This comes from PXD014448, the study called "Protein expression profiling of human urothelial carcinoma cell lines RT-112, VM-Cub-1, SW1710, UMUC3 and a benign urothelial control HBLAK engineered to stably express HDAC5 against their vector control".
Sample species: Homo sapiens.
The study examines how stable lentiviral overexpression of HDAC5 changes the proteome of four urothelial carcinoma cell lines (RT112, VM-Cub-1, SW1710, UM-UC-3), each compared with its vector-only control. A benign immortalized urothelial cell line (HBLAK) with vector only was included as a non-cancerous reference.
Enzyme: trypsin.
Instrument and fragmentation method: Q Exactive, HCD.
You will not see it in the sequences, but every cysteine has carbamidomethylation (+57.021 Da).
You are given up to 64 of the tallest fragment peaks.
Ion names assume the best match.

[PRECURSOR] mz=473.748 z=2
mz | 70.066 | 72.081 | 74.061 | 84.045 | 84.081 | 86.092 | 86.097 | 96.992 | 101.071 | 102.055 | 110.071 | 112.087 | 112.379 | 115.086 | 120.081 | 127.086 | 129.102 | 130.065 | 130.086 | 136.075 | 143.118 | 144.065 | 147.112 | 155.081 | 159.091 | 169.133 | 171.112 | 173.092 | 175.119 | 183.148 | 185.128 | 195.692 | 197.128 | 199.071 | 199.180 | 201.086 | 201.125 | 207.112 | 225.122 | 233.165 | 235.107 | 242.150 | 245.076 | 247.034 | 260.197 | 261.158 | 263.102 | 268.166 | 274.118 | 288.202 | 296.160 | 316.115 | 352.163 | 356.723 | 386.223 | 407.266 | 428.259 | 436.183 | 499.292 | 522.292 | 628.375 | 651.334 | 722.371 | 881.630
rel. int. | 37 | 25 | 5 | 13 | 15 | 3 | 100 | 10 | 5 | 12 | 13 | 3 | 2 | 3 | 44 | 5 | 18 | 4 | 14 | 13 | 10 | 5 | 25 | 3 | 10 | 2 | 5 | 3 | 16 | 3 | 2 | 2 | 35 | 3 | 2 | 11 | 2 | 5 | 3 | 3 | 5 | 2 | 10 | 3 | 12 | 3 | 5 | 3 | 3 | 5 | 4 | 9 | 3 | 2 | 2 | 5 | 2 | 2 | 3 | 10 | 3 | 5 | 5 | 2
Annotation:
m/z 147.112: y1 +K
m/z 260.197: y2 +L
m/z 407.266: y3 +F
m/z 522.292: y4 +D
m/z 651.334: y5 +E
m/z 722.371: y6 +A
m/z 225.122: b2 +(-17.03)-QL
m/z 296.160: b3 +A
m/z 129.102: y1-H2O
m/z 130.086: y1-NH3
m/z 207.112: b2-H2O
m/z 84.045: a1
m/z 197.128: a2
m/z 268.166: a3
m/z 173.092: internal-AE-CO
m/z 185.128: internal-LA
m/z 201.086: internal-AE
m/z 233.165: internal-FL-CO
m/z 235.107: internal-DF-CO
m/z 245.076: internal-ED
m/z 261.158: internal-FL
m/z 263.102: internal-DF
m/z 316.115: internal-AED
m/z 84.081: immonium K-NH3
m/z 86.097: immonium L/I
m/z 101.071: immonium Q
m/z 102.055: immonium E
m/z 120.081: immonium F
Top candidate: (-17.03)-QLAEDFLK
Confidence: confident
Modifications: cyclisation to pyroglutamate on the N-terminus
Calculated monoisotopic mass: 945.4807 Da
Share of listed intensity explained: 64%
Bonds covered: 6 of 7
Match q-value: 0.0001
Source protein: Probable ATP-dependent RNA helicase DDX5 (DDX5, P17844)
Location: 288-295
Stretches of unproven order: Q1-L2